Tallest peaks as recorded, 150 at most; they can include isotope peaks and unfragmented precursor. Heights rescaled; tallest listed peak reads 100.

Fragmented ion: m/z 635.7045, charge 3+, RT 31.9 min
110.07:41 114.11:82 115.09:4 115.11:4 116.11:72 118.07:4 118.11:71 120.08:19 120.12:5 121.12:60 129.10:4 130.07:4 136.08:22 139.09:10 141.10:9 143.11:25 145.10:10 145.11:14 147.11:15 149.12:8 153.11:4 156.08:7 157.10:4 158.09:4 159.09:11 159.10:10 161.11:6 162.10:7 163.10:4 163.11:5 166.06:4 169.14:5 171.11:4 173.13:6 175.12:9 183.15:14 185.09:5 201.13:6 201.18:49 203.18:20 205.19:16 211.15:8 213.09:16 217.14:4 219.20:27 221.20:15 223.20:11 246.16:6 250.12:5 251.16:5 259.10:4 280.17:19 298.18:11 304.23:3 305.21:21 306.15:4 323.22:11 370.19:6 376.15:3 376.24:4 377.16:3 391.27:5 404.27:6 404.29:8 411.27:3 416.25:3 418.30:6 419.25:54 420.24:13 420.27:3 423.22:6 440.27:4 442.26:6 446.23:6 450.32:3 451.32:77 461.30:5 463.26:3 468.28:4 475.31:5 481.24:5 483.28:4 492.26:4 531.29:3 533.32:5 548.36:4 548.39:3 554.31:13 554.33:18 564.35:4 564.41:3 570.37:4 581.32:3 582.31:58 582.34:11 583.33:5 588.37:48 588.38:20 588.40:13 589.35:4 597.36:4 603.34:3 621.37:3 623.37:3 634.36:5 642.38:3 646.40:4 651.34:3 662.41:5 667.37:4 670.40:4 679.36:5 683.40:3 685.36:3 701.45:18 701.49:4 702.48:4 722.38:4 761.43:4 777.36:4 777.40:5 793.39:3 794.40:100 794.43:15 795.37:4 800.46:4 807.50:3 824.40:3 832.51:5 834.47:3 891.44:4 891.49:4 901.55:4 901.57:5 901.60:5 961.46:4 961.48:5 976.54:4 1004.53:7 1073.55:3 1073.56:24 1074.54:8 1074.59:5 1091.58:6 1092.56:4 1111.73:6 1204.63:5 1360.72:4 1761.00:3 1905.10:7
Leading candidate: [iTRAQ8plex]-NYPDPLSIIHK[iTRAQ8plex], almost certain
Molecular formula: C74[13C]14H141N21[15N]2O23 | Theoretical neutral mass: 1904.0981 Da | Precursor error: -3.4 ppm | Intensity explained: 50% | Backbone bonds with an ion: 10 of 10 | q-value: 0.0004 | Measured neutral mass: 1904.092 Da | Residues the ladder does not order: none
Annotated peaks: b4 794.40, tag reporter 114.11, y1 451.32, tag reporter 116.11, tag reporter 118.11, tag reporter 121.12, b2 582.31, b1 419.25, Imm-H 110.07, b7-H2O 1073.56, Imm-Y 136.08, intact tag 305.21, y2 588.38, y3 701.45, a2 554.33, int PLS 298.18, b7-NH3 1074.54, precursor 1905.10, b6 1004.53, y7 1111.73, b7 1091.58, int PDPL 423.22, y5 901.57, b8 1204.63, tag reporter 120.12, b3 679.36, y9²⁺ 662.41, a1 391.27, b4-NH3 777.36, b5 891.44, y2-H2O 570.37, tag reporter 115.11, int YPD 376.15

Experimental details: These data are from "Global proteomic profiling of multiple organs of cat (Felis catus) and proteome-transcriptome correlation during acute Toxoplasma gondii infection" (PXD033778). Biological source: Felis catus. Experimental condition: time: 7 days post-infection. Cleavage enzyme: trypsin. The spectra were recorded on TripleTOF 5600.